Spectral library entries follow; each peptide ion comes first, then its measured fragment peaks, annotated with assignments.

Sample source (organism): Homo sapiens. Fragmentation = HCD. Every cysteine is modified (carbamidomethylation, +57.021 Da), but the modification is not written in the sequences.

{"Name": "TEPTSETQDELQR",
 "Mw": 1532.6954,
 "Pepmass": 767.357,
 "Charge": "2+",
 "peaks": {"171.11": [22, "int PT-CO"],"175.12": [16, "y1"],"185.47": 11,"199.11": [31, "int PT"],"199.71": 15,"203.10": [52, "a2"],"204.73": 10,"266.58": 11,"268.13": [14, "int PTS-H2O"],"286.14": [13, "int PTS"],"415.19": [15, "int EPTS"],"416.26": [15, "y3"],"454.89": 14,"545.31": [19, "y4"],"601.79": 15,"607.97": 15,"652.31": [77, "y11++"],"660.34": [54, "y5"],"662.33": 17,"788.40": [22, "y6"],"889.45": [93, "y7"],"890.44": 18,"945.02": 19,"1018.49": [53, "y8"],"1105.52": [100, "y9"],"1206.56": [30, "y10"],"1303.62": [30, "y11"],"1541.94": 18,"1566.40": 24}}
Reliability: 0.99

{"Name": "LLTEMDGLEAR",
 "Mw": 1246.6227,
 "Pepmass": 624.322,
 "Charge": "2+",
 "peaks": {"110.07": 3,"120.08": 5,"129.10": 8,"133.09": 5,"136.08": 3,"140.07": 6,"143.12": 2,"147.11": 1,"158.09": [3, "y1-NH3"],"167.08": 4,"168.07": 5,"175.12": [15, "y1"],"185.09": 5,"187.14": [2, "int LT-CO"],"195.08": 2,"197.13": [4, "int LT-H2O"],"199.18": [79, "a2"],"203.10": [21, "int TE-CO"],"207.11": 7,"213.09": [8, "int TE-H2O"],"215.14": [7, "int LT"],"226.12": 3,"227.18": [29, "b2"],"229.13": [3, "y2-NH3"],"231.10": [23, "int TE"],"241.08": 3,"243.08": 3,"243.13": [3, "int LE"],"246.16": [47, "y2"],"247.08": [2, "int MD"],"284.01": 4,"286.14": [3, "int DGL"],"302.09": 2,"310.21": [7, "b3-H2O"],"326.17": 6,"328.22": [6, "b3"],"344.13": [3, "int TEM-H2O"],"362.14": [3, "int TEM"],"375.20": [13, "y3"],"411.26": 3,"439.26": [3, "b4-H2O"],"488.28": [4, "y4"],"502.23": [4, "y9-H2O++"],"528.28": [3, "y5-NH3"],"545.31": [100, "y5"],"558.78": [4, "y10-H2O++"],"570.30": [2, "b5-H2O"],"574.29": 5,"642.33": [2, "y6-H2O"],"643.31": [2, "y6-NH3"],"660.33": [49, "y6"],"767.42": 2,"768.41": 5,"774.34": [1, "y7-NH3"],"786.37": 2,"791.37": [77, "y7"],"902.41": [8, "y8-H2O"],"920.42": [31, "y8"],"977.45": 4,"1003.45": [4, "y9-H2O"],"1021.47": [77, "y9"],"1031.45": 11,"1116.55": 2,"1134.56": [5, "y10"]}}
Reliability: 0.99

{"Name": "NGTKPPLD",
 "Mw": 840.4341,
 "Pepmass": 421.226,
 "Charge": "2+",
 "peaks": {"116.04": [5, "y1-H2O"],"127.05": 5,"129.10": 14,"134.05": [33, "y1"],"144.08": [8, "a2"],"155.05": [5, "b2-NH3"],"172.07": [11, "b2"],"183.15": [4, "int PL-CO"],"193.06": 5,"195.11": [5, "int PP"],"211.14": [6, "int PL"],"212.14": 7,"226.16": [4, "int KP"],"239.07": 13,"247.13": [6, "y2"],"255.11": [4, "b3-H2O"],"258.14": 4,"266.65": 7,"267.14": 7,"275.16": 5,"278.19": 4,"280.20": 5,"280.65": 6,"289.16": [9, "b6-H2O++"],"289.65": [5, "b6-NH3++"],"298.17": [10, "b6++"],"308.20": [13, "int PPL"],"309.20": 4,"322.70": 4,"323.21": [5, "int KPP"],"323.68": 8,"325.15": 3,"331.70": 4,"344.18": [13, "y3"],"349.15": 9,"355.20": [4, "y7-H2O++"],"366.18": 6,"367.16": 4,"383.20": [4, "b4-H2O"],"384.19": [5, "b4-NH3"],"389.22": 4,"391.27": 11,"403.22": 5,"404.20": 5,"423.23": [6, "y4-H2O"],"436.29": [7, "int KPPL"],"441.24": [100, "y4"],"446.20": 6,"463.23": 9,"464.22": 11,"480.26": [6, "b5-H2O"],"481.24": [18, "b5-NH3"],"498.27": [10, "b5"],"519.26": 8,"551.32": [4, "y5-H2O"],"560.28": 5,"569.33": [28, "y5"],"578.30": [4, "b6-NH3"],"632.34": 8,"670.38": [4, "y6"],"709.39": [3, "y7-H2O"],"719.37": 10,"727.40": [10, "y7"],"737.39": 6}}
Reliability: 0.99